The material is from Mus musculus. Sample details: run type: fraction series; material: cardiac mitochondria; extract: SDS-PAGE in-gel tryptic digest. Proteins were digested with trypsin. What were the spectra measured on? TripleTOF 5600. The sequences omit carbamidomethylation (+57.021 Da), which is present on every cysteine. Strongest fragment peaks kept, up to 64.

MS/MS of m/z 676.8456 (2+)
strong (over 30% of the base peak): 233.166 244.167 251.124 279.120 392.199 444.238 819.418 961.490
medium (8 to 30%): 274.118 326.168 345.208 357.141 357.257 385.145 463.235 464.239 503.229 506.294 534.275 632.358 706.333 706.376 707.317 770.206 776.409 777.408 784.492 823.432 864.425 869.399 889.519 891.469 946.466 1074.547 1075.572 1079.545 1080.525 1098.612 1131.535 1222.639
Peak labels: 251.124 is a2, 279.120 is b2, 392.199 is b3, 463.235 is b4, 534.275 is b5, 706.333 is y6, 776.409 is b7, 777.408 is b7 13C, 819.418 is y7, 961.490 is y9
Peptide matches: {"MFLAALESSLDR": "secure, 99%"}
Calculated monoisotopic mass: 1351.6806 Da | Bonds covered: 6 of 11 | Source protein: Tripartite motif-containing protein 72 (Trim72, Q1XH17) | Residues: 181-192 | Species: Mus musculus | Neutral mass: 1351.677 Da | Residues the ladder does not order: M1-F2, S8-R12